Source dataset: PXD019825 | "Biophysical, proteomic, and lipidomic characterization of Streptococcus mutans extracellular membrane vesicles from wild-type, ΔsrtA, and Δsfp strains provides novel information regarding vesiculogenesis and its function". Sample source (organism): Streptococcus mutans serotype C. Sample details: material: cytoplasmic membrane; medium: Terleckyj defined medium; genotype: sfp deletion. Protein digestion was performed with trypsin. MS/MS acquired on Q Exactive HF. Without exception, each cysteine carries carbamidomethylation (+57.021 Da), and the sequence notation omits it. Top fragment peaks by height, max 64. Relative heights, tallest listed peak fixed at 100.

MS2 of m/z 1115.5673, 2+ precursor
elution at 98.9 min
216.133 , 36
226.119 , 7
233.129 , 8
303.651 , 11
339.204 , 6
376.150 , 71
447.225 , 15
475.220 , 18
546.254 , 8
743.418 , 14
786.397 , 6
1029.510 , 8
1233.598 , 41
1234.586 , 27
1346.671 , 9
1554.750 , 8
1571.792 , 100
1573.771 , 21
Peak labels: 743.418 (y_6), 1029.510 (y_9), 1233.598 (y_11), 1346.671 (y_12), 1571.792 (y_14), 786.397 (y_14²⁺), 1554.750 (y_14-NH3), 226.119 (internal-PQ), 339.204 (internal-PQI), 376.150 (internal-PYD), 475.220 (internal-PYDV)
Call: AIPYDVPQIGFGNDNINNLR
Assignment confidence: 90%
Mods: none
Molecular formula: C99H152N28O31
Precursor error: +1.0 ppm
Matched intensity: 70%
Cleavages seen: 5 of 19
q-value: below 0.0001
Protein match: Alpha-1,4 glucan phosphorylase (IGS65_001035, A0AAX1K3M9)
Position in protein: 210-229
Measured neutral mass: 2229.120 Da